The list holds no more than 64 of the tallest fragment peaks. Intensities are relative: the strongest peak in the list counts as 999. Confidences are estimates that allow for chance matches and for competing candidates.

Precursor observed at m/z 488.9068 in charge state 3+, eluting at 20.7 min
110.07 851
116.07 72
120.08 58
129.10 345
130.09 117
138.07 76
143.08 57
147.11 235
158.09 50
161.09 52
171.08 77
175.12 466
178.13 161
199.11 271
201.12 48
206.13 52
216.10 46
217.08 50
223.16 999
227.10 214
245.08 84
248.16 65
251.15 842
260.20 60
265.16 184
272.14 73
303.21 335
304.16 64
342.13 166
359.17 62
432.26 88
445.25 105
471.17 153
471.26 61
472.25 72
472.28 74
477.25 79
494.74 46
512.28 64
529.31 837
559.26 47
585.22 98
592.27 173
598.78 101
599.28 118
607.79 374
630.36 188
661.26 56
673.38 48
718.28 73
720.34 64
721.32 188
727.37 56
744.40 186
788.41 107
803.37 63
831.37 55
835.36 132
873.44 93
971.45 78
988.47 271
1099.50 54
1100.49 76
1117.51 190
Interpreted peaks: 175.12 y1 | 303.21 y2 | 432.26 y3 | 529.31 y4 | 265.16 y4++ | 630.36 y5 | 744.40 y6 | 873.44 y7 | 988.47 y8 | 494.74 y8++ | 1117.51 y9 | 559.26 y9++ | 607.79 y10++ | 251.15 b2 | 477.25 b4 | 592.27 b5 | 721.32 b6 | 835.36 b7 | 158.09 y1-NH3 | 512.28 y4-NH3 | 727.37 y6-NH3 | 971.45 y8-NH3 | 1099.50 y9-H2O | 1100.49 y9-NH3 | 598.78 y10-H2O++ | 599.28 y10-NH3++ | 223.16 a2 | 199.11 TP internal | 216.10 NT internal | 217.08 ED-CO internal | 227.10 PE internal | 245.08 ED internal | 342.13 PED internal | 471.17 PEDE internal | 585.22 PEDEN internal | 110.07 immonium H
Candidate peptides: {"HLPEDENTPEKR": "very high, 99%"}
Modified residues: none
Theoretical neutral mass: 1463.7005 Da
Intensity explained: 77%
Protein: Recoverin (RCVRN, P21457)
Residues: 140-151
Species: Bos taurus
Measured neutral mass: 1463.699 Da

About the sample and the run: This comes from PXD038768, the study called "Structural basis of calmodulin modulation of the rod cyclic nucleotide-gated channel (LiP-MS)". Organism(s): Bos taurus. Limited proteolysis coupled to mass spectrometry (LiP-MS) was used to map structural changes in the rod cyclic nucleotide-gated channel when it binds calmodulin, directly in native bovine rod outer segment membranes. Membrane suspensions were incubated with increasing amounts of calmodulin (0-3 ug) and briefly digested with proteinase K (LiP), or mock-treated with water as trypsin-only controls, in quadruplicates. Experimental condition: material: rod outer segment membranes. The digest was prepared with trypsin. Acquisition: HCD on Orbitrap Exploris 480.